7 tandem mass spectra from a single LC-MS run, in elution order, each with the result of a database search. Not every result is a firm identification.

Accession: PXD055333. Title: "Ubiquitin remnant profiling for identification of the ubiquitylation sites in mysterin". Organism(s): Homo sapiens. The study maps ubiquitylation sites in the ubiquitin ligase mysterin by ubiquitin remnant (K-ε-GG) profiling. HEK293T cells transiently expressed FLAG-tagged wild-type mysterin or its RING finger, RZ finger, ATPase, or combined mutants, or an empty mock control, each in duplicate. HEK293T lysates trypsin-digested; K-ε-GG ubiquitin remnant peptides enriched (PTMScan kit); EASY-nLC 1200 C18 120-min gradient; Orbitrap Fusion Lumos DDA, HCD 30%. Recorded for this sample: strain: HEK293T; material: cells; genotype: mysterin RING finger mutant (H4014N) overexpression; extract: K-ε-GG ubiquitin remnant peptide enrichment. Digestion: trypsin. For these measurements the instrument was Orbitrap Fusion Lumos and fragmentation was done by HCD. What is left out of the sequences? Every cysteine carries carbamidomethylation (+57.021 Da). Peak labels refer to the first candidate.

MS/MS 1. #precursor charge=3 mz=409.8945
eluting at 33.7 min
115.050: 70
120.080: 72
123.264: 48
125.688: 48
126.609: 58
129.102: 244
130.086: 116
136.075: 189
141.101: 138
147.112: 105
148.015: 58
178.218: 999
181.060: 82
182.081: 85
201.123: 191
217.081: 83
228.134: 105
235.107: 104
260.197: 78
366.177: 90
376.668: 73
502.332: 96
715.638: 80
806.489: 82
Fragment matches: y1-H2O+ at 129.102, y1-NH3+ at 130.086, y1+ at 147.112, a2+ at 201.123, y2+ at 260.197, b3+ at 366.177, y3+ at 502.332
Likeliest peptide: DIHTTTGK[GG]IK
Est. probability: 90%
Molecular formula: C52H90N16O18; Calculated monoisotopic mass: 1226.6619 Da; Precursor mass error: -0.2 ppm; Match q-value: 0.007

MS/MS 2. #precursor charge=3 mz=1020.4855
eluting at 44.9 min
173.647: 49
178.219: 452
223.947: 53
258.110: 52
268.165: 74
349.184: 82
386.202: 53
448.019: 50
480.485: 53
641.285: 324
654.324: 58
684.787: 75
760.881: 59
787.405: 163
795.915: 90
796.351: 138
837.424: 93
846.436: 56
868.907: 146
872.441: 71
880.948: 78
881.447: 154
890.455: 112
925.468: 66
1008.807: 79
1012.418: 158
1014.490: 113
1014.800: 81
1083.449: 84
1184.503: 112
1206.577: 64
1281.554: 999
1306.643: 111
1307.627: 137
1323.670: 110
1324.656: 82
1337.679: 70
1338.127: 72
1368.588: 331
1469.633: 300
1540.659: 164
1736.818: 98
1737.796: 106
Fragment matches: b2+ at 258.110, int PVA at 268.165, y3+ at 349.184, b3+ at 386.202, y13++ at 641.285, y14++ at 684.787, b14-NH3++ at 787.405, b14++ at 795.915, y8+ at 796.351, b15-H2O++ at 837.424, b15++ at 846.436, y18++ at 868.907, b16-H2O++ at 880.948, b16-NH3++ at 881.447, b7+ at 925.468, y10+ at 1012.418, parent-H2O+++ at 1014.490, parent-NH3+++ at 1014.800, y11+ at 1083.449, y12+ at 1184.503, y13+ at 1281.554, b11-NH3+ at 1306.643, b11+ at 1323.670, y14+ at 1368.588, y15+ at 1469.633, y16+ at 1540.659, y18+ at 1736.818
Likeliest peptide: QEKPAEK[GG]PAETPVATSPTATDSTSGDSSR
Est. probability: 85%
Molecular formula: C124H203N37O53; Calculated monoisotopic mass: 3058.4327 Da; Precursor mass error: +0.6 ppm; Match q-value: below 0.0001

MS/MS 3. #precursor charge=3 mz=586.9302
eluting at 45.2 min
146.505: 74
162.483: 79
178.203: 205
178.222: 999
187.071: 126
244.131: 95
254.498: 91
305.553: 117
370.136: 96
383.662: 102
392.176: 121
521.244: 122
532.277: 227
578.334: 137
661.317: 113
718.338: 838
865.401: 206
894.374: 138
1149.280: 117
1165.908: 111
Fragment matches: int GE at 187.071, b5++ at 383.662, b3+ at 521.244, y5+ at 532.277, y6+ at 661.317, y7+ at 718.338, y8+ at 865.401, b6+ at 894.374
Likeliest peptide: YK[GG]DMNQFGEGEQAK
Est. probability: 90%
Molecular formula: C74H111N21O27S; Calculated monoisotopic mass: 1757.7679 Da; Precursor mass error: +0.5 ppm; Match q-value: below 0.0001

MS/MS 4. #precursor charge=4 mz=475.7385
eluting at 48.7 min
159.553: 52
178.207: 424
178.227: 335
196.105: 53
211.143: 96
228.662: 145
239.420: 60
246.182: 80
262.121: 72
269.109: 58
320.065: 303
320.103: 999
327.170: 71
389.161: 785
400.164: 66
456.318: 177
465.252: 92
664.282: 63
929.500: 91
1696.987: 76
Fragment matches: y4++ at 228.662, y2+ at 246.182, y4+ at 456.318
Likeliest peptide: VMHCLDK[GG]STEEPIVK
Est. probability: 60%

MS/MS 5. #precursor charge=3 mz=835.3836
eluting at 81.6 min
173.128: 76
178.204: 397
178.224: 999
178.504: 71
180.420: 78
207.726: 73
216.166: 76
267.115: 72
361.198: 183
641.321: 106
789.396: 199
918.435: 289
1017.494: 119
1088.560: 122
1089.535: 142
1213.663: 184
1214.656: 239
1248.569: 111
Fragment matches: y2+ at 361.198, b5-H2O+ at 641.321, y6+ at 789.396, y7+ at 918.435, y8+ at 1017.494, y10+ at 1248.569
Likeliest peptide: EK[GG]SLSPQDEQCAVEEALDWR
Est. probability: 90%
Molecular formula: C104H162N30O40S; Calculated monoisotopic mass: 2503.1285 Da; Precursor mass error: +0.2 ppm; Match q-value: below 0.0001

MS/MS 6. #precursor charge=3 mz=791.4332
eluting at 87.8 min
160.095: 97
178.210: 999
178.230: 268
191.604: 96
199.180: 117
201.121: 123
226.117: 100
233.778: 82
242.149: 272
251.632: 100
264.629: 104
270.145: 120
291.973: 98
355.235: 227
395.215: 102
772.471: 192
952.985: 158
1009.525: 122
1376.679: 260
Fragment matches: b3+ at 242.149, b4+ at 355.235, y6+ at 772.471, y16++ at 952.985, y17++ at 1009.525, y11+ at 1376.679
Likeliest peptide: GAIILSSLLQSCDLEVANK[GG]VK
Est. probability: 85%
Not ruled out: GAIILSSLLQSCDLEVANKVK[GG] 5%
Molecular formula: C102H178N28O34S; Calculated monoisotopic mass: 2371.2781 Da; Precursor mass error: -0.1 ppm; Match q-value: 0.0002

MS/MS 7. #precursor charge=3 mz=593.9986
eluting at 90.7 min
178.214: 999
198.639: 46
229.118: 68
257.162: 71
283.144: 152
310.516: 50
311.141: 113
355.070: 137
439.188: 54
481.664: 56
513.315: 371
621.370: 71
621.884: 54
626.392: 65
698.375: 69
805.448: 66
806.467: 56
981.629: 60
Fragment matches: y4++ at 257.162, a2+ at 283.144, b2+ at 311.141, y4+ at 513.315, y9++ at 621.370, y5+ at 626.392, y7+ at 981.629
Likeliest peptide: FYIDPYK[GG]LLPLQR
Est. probability: 90%
Molecular formula: C86H130N20O21; Calculated monoisotopic mass: 1778.9719 Da; Precursor mass error: +1.1 ppm; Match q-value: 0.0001